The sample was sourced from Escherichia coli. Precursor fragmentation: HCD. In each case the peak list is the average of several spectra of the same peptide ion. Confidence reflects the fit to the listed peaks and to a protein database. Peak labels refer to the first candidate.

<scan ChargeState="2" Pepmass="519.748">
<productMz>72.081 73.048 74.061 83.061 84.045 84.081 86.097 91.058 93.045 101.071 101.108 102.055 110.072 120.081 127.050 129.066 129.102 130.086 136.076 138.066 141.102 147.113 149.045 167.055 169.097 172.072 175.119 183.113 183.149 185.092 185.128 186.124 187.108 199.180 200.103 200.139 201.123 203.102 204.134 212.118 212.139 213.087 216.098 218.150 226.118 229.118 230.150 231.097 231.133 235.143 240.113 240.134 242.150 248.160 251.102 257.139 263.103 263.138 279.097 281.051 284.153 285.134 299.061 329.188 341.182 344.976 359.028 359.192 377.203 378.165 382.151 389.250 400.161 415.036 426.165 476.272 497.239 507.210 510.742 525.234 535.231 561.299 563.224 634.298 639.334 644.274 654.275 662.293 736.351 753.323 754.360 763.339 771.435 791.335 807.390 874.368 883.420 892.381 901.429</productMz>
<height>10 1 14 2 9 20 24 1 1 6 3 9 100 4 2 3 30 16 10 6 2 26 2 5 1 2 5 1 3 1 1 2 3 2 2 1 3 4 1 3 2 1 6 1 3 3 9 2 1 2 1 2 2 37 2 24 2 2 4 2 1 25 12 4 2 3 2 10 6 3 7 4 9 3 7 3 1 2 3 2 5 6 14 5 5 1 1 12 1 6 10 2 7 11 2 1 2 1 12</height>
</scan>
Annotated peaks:
ion	m/z
y1 +K	147.113
y2 +T	248.160
y3 +E	377.203
y4 +V	476.272
y5 +Y	639.334
y6 +D	754.360
y7 +F	901.429
b2 +HF	285.134
b3 +D	400.161
b4 +Y	563.224
b5 +V	662.293
b6 +E	791.335
b7 +T	892.381
y1-H2O	129.102
y1-NH3	130.086
y2-H2O	230.150
y2-NH3	231.133
y3-H2O	359.192
y6-H2O	736.351
y7-H2O	883.420
b3-H2O	382.151
b7-H2O	874.368
a2	257.139
a4	535.231
a5	634.298
a6	763.339
precursor-H2O 2+	510.742
int. VE-CO	201.123
int. ET-CO	203.102
int. ET-H2O	213.087
int. VE	229.118
int. ET	231.097
int. YV-CO	235.143
int. DY-CO	251.102
int. FD	263.103
int. YV	263.138
int. DY	279.097
int. DYV	378.165
int. FDY	426.165
int. DYVE	507.210
int. FDYV	525.234
imm(V)	72.081
imm(T)	74.061
imm(E-H2O)	84.045
imm(K-NH3)	84.081
imm(K)	101.108
imm(E)	102.055
imm(H)	110.072
imm(F)	120.081
imm(Y)	136.076
Best candidate: HFDYVETK - 0.99
Elemental formula: C48H67N11O15
Theoretical neutral mass: 1037.4818 Da
Explained intensity: 76%
Bonds covered: 7 of 7
Protein match: UDP-galactopyranose mutase (glf, P37747)
Location: 284-291
Residues the ladder does not order: none